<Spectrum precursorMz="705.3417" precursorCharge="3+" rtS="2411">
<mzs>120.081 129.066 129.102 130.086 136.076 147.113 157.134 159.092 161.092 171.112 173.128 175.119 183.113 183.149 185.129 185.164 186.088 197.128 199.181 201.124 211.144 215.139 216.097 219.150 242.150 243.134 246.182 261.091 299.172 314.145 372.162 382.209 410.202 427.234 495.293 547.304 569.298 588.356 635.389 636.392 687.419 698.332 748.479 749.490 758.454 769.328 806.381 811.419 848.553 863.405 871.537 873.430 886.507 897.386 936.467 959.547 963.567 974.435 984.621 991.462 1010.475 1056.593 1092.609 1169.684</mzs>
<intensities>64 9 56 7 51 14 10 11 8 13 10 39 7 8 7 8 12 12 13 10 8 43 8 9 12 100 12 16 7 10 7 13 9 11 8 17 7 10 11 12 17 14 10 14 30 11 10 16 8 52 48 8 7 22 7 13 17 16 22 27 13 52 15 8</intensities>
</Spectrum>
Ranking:
#1 SFHSFYQLLQGGSDQMLR	0.99
Modified residues: none
Calculated mass: 2113.0051 Da
Share of listed intensity explained: 29%
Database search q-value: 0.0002
Source protein: Unconventional myosin-Id (MYO1D, A0A8V0ZQP1)
Position in protein: 214-231
Species: Gallus gallus
Precursor neutral mass: 2113.003 Da
Order not fixed by the main ion series: S1-H3, S4-Y6, G12-D14, Q15-L17
Fragment ions: 120.081 -> Imm-F; 863.405 -> y8; 136.076 -> Imm-Y; 175.119 -> y1; 991.462 -> y9; 897.386 -> b7; 547.304 -> y4; 974.435 -> y9-NH3; 1010.475 -> b8; 769.328 -> b6; 806.381 -> y7; 299.172 -> internal-LQG; 372.162 -> b3

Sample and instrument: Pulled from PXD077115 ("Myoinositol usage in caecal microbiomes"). This sample is of Gallus gallus origin. Culture cell pellets washed in PBS, lysed in SDS buffer, SDS-PAGE with in-gel trypsin digestion, C18 stage-tip cleanup; label-free LC-MS/MS on Orbitrap; protein-SIP analysis with Sipros4. Sample conditions: material: enrichment culture cell pellet from caecal digesta; treatment: 13C-labelled myo-inositol, 1 mM; dose: 1 mM; time: 8 hour incubation; medium: anaerobic minimal medium, 39 °C. Digest: trypsin. Measured on Q Exactive HF (HCD).